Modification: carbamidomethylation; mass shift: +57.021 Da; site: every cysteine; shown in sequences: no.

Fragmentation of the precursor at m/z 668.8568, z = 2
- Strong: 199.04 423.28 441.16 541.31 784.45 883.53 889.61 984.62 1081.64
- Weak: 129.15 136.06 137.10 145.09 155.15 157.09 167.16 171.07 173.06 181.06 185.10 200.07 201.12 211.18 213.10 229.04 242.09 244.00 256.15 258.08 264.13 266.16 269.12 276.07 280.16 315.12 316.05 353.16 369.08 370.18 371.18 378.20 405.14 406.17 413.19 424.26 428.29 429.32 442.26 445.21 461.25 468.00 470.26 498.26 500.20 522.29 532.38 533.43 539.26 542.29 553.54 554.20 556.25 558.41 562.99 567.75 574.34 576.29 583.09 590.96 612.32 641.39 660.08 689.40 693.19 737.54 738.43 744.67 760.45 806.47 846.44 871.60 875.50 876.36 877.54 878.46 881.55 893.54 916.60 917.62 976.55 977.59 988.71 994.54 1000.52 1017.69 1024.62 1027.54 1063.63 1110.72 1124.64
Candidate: VGVPTVDLDAQGR[Label:13C(6)15N(4)]
Certainty: confident
Modified residues: a heavy SILAC label on R13
Calculated monoisotopic mass: 1335.7022 Da
Mass error: -2.4 ppm
Share of listed intensity explained: 45%
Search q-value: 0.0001
Observed mass: 1335.699 Da
Residues the ladder does not order: V1-G2, D7-L8
Ions assigned: 129.15 a2, 157.09 b2, 167.16 y1-H2O, 185.10 y1, 242.09 y2, 256.15 b3, 370.18 y3, 423.28 y4-H2O, 441.16 y4, 539.26 y5-NH3, 541.31 y10 2+, 553.54 b6, 556.25 y5, 784.45 y7, 878.46 b9-H2O, 883.53 y8, 984.62 y9, 1063.63 y10-H2O, 1081.64 y10, 1124.64 a12

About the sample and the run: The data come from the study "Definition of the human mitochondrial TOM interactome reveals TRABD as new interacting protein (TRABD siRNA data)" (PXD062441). The sample was prepared from Homo sapiens. Sample conditions: strain: HEK293 Flp-In T-REx; material: whole cell lysate; medium: SILAC DMEM high glucose with 10% dialyzed FBS; time: 72 h after siRNA transfection; silac mix: TRABD siRNA versus non-targeting siRNA. For digestion, trypsin was used. The mass spectrometer used was Orbitrap Ascend, with HCD as the fragmentation method. Fragments were measured at unit resolution, so match them within 0.5 m/z.